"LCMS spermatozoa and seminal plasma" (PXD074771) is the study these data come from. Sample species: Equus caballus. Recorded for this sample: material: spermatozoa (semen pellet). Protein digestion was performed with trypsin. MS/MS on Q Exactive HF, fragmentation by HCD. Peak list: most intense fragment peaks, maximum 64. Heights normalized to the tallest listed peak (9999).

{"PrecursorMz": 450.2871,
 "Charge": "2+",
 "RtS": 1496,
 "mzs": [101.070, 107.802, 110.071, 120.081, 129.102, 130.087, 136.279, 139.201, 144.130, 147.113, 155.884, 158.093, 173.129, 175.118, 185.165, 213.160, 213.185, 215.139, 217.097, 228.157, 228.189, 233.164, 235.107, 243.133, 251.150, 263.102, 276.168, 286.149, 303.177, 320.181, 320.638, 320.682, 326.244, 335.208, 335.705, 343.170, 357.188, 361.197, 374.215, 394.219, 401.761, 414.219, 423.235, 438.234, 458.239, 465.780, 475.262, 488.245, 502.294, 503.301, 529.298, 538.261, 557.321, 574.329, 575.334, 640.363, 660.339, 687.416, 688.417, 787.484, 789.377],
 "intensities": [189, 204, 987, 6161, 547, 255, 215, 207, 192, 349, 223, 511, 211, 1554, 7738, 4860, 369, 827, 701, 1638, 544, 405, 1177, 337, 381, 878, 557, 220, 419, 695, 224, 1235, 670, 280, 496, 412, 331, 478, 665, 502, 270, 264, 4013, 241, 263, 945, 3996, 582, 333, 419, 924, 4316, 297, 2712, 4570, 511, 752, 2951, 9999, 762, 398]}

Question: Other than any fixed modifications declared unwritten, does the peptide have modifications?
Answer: No modification to report.

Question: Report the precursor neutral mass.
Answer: It is 898.560 Da, since (m/z − 1.00728) × 2 gives that value.

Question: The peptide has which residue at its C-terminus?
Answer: R, that is, arginine.

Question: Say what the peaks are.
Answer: 175.118 (y1 +R), 303.177 (y3 +GA), 374.215 (y4 +A), 475.262 (y5 +T), 574.329 (y6 +V), 687.416 (y7 +I), 213.160 (b2 +LV), 326.244 (b3 +I), 158.093 (y1-17), 286.149 (y3-17), 357.188 (y4-17), 458.239 (y5-17), 335.208 (y7-18^2), 185.165 (a2)

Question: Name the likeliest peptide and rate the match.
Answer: LVIVTAGAR (confidence 99%)

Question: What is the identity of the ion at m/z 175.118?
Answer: The peak at m/z 175.118 is the ion y1, which here means the last residue (R), charge 1+.